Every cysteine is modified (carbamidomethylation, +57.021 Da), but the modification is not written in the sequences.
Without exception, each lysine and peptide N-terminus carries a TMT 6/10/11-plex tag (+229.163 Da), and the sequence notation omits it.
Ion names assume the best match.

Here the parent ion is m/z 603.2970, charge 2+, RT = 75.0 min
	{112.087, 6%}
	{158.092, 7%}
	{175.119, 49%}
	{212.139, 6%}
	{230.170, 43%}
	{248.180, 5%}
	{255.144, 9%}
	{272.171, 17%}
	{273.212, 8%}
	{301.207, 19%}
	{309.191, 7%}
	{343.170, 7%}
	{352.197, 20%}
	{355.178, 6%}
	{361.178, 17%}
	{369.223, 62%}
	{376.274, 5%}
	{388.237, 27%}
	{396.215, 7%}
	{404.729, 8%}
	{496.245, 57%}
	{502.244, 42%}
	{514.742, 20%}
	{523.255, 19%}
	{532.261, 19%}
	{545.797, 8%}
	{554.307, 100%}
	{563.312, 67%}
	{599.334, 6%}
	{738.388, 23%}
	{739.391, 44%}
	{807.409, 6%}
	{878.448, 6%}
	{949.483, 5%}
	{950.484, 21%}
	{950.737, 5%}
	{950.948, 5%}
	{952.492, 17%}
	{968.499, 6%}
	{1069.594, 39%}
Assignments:
175.119	y1 +R
272.171	y2 +P
369.223	y3 +P
301.207	b1 +A
388.237	b2 +S
599.334	b4 +PN
158.092	y1-NH3
255.144	y2-NH3
352.197	y3-NH3
807.409	y8-H3PO4
739.391	b6-H3PO4
273.212	a1
554.307	precursor-H3PO4++
112.087	R-NH3 immonium
230.170	whole tag
Proposed sequence: ASPNGT[Phospho]PPR (confidence 0.85) or AS[Phospho]PNGTPPR (confidence 0.10)
Mods: phosphorylation on T6; Formula: C45[13C]4H82N14[15N]O18P; Calculated monoisotopic mass: 1204.5804 Da; Explained intensity: 50%; Bonds covered: 6 of 8

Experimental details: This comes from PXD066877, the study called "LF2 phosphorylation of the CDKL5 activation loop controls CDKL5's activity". The biological material was derived from Chlamydomonas reinhardtii. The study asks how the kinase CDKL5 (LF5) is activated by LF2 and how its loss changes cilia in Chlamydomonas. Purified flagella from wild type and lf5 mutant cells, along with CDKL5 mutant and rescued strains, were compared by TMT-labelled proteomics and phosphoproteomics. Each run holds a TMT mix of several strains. Experimental condition: method: TMT 6-plex, Q Exactive Plus. Digestion enzyme: trypsin. The spectra were recorded with HCD fragmentation.